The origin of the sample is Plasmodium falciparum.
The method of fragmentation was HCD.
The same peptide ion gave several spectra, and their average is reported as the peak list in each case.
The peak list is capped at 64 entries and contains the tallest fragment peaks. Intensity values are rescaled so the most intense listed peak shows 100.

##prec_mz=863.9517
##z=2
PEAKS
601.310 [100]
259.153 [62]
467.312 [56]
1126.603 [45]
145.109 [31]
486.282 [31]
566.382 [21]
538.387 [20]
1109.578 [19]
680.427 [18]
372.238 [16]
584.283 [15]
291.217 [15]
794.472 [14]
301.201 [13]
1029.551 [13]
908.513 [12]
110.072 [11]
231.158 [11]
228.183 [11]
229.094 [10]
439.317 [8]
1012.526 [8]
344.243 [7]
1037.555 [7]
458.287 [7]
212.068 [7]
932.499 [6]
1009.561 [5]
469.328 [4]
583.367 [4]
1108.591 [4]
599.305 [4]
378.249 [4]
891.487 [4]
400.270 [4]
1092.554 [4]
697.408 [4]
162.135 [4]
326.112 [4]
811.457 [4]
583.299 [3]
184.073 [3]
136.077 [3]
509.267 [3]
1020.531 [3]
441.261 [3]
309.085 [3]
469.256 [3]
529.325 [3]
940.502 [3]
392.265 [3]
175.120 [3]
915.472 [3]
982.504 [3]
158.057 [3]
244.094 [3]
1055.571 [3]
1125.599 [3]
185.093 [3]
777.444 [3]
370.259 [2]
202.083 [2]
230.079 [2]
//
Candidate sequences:
1. (itraq4)-NLNDPPK(itraq4)VNNNEA | 0.99
Modifications: an iTRAQ 4-plex tag on the N-terminus and an iTRAQ 4-plex tag on K7
Chemical formula: C67[13C]6H119N21[15N]2O25
Share of listed intensity explained: 74%
From protein: Uncharacterized protein MAL13P1.336 (MAL13P1.336, Q8ID39)
Position in protein: 673-685
Identified fragments: 145.109 tag ion, 202.083 int. ND-CO, 229.094 int. NN, 230.079 int. ND, 231.158 a1, 244.094 int. NE, 259.153 b1, 344.243 a2, 370.259 int. PK(itraq4), 372.238 b2, 458.287 a3, 467.312 int. PPK(itraq4), 469.256 b3-NH3, 469.328 int. PK(itraq4)V, 486.282 b3, 566.382 int. PPK(itraq4)V, 583.299 b4-H2O, 583.367 int. PK(itraq4)VN, 584.283 b4-NH3, 601.310 b4, 680.427 int. PPK(itraq4)VN, 697.408 int. PK(itraq4)VNN, 794.472 int. PPK(itraq4)VNN, 811.457 int. PK(itraq4)VNNN, 915.472 y7-NH3, 932.499 y7, 1012.526 y8-NH3, 1029.551 y8, 1108.591 y9-H2O, 1109.578 y9-NH3, 1126.603 y9